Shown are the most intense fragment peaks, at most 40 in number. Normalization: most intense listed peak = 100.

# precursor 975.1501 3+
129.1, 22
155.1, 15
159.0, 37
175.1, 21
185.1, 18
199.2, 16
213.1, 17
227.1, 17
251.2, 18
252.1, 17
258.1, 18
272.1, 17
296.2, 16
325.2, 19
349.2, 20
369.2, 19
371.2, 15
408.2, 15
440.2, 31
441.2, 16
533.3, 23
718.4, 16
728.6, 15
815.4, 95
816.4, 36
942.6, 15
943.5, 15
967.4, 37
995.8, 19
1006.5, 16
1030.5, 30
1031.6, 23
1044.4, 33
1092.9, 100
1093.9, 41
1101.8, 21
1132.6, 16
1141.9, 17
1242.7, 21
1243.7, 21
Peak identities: no ion series assigned
Possible sequences: unidentified
Measured neutral mass: 2922.428 Da

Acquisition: Species of origin: Mus musculus. Instrument: Orbitrap Fusion Lumos. Fragment m/z values are accurate only to about 0.5.